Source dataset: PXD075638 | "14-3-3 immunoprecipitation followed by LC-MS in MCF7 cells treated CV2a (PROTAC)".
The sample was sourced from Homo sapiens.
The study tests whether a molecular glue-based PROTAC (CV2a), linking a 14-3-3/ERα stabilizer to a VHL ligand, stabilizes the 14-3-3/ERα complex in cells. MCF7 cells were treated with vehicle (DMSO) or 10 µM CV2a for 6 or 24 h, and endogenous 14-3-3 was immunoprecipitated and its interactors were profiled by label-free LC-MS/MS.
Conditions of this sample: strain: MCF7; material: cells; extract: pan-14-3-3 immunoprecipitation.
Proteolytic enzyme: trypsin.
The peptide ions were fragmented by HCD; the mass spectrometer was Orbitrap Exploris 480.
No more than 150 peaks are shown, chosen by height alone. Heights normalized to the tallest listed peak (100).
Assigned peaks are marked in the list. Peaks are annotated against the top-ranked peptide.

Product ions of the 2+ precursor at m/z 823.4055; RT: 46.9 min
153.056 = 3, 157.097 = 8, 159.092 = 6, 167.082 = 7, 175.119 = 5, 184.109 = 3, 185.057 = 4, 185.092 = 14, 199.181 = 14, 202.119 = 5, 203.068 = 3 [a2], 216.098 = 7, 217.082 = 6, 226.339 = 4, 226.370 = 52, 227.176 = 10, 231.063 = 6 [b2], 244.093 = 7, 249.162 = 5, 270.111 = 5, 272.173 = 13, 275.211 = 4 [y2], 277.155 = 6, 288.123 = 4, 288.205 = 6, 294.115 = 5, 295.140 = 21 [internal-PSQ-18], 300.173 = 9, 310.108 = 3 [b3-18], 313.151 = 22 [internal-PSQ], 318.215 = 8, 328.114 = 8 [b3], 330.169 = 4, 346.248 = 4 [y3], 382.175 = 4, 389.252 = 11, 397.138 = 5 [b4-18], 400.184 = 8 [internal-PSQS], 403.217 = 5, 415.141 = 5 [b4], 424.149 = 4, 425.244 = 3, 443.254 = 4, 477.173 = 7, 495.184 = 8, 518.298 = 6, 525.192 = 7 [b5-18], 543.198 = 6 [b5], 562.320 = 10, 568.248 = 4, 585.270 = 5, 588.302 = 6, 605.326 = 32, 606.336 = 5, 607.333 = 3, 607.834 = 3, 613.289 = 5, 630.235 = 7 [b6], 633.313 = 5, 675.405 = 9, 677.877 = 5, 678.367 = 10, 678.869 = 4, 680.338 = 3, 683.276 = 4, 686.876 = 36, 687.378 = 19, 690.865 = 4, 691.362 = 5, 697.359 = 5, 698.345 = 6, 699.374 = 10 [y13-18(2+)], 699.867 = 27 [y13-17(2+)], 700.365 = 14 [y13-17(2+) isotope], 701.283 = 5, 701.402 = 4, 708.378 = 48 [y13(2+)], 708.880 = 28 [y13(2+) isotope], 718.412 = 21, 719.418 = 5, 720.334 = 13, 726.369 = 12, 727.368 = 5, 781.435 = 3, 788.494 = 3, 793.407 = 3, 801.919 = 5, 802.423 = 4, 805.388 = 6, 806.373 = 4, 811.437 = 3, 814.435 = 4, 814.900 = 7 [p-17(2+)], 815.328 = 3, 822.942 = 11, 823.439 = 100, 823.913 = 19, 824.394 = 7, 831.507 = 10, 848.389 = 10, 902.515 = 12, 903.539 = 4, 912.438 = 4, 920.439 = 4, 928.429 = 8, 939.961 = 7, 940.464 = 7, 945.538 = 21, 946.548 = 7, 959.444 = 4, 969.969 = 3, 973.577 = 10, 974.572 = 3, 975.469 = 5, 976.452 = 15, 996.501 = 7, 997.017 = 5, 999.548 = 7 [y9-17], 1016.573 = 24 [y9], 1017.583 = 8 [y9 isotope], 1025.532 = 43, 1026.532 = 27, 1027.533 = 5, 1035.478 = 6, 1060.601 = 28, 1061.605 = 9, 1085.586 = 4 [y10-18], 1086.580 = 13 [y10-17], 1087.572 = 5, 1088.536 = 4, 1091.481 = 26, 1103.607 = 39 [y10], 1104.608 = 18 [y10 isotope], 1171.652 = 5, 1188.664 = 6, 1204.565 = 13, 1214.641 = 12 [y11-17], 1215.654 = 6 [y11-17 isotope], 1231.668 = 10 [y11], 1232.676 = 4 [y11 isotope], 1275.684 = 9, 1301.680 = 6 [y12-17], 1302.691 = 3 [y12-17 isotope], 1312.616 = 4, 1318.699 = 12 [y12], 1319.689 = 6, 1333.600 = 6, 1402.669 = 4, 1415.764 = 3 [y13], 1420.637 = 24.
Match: DDPSQSTNVLGE(+57.02)AKK [0.25] or DDPSQSTNVLGEAK(+57.02)K [0.10]